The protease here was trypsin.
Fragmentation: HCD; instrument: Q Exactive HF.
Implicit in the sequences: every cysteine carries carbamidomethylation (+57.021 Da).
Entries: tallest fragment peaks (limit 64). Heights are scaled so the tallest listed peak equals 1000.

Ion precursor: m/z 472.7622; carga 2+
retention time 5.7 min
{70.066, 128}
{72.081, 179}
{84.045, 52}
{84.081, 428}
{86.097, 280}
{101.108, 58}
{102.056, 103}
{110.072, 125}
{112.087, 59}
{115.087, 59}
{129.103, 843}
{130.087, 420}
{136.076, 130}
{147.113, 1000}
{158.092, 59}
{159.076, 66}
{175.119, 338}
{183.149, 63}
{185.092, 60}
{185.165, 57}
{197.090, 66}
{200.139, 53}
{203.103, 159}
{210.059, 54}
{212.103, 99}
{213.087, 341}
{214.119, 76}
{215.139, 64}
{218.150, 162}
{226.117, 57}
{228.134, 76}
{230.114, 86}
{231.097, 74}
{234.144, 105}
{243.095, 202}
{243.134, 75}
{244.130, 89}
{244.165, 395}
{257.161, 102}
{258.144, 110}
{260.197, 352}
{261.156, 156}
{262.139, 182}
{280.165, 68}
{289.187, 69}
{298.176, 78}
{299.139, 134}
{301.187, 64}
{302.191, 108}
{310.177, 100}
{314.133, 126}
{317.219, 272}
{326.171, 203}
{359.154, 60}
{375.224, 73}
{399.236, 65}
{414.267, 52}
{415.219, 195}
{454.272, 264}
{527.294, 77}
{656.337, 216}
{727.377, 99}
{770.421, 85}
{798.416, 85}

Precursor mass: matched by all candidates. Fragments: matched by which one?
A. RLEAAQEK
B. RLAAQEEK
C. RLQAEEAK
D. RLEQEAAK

D, that is, RLEQEAAK. Matched b and y ion counts: 3 for A, 2 for B, 4 for C and 8 for D.

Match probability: 98%
Annotation: y1 (147.113) | y2 (218.150) | y3 (289.187) | b3 (399.236) | b4 (527.294) | b5 (656.337) | b6 (727.377) | b7 (798.416) | y1-H2O (129.103) | y1-NH3 (130.087) | y2-H2O (200.139) | a7 (770.421) | imm(E-H2O) (84.045) | imm(K-NH3) (84.081) | imm(L/I) (86.097) | imm(K) (101.108) | imm(E) (102.056) | imm(R-NH3) (112.087)